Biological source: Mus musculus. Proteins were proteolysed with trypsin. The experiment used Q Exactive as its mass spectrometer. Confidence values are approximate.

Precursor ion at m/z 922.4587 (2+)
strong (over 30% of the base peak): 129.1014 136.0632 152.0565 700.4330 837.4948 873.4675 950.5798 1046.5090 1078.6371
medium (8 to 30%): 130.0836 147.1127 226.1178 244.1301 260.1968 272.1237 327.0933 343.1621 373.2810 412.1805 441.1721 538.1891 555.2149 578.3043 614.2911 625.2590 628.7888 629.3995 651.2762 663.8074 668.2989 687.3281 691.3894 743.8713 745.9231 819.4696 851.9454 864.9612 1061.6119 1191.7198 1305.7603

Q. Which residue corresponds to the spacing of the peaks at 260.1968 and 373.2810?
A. Difference 113.0842, in line with leucine or isoleucine (L/I) (residue mass 113.0841).

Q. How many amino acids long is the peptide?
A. Peptide length = 17 residues.

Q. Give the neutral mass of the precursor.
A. 1842.903 Da. Working: subtract the proton mass 1.00728 from the m/z, then multiply by 2.

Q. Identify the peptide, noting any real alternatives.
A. AS[+79.9663]DGGANIQLHAQQLLK (almost certain, 99%)

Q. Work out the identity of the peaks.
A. 873.47: prec-H3PO4^2; 837.49: y7; 950.58: y8; 1046.51: b11-H3PO4; 1078.64: y9; 700.43: y6; 129.10: y1-H2O; 147.11: y1; 260.20: y2; 441.17: b6-H3PO4; 745.92: y14^2; 1061.61: y9-NH3; 668.30: b8-H3PO4; 1191.72: y10; 373.28: y3; 1305.76: y11; 687.33: b14-H3PO4^2; 555.21: b7-H3PO4; 743.87: b15-H3PO4^2; 629.40: y5

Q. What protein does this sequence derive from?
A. Serine/threonine-protein kinase SIK3 (Sik3, Q6P4S6), residues 550 to 566.

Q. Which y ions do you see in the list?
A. y1, y2, y3, y5, y6, y7, y8, y9, y10, y11 and y14.

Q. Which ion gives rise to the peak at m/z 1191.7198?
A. Peak at m/z 1191.7198, assigned y10: the last 10 residues (IQLHAQQLLK), charge 1+.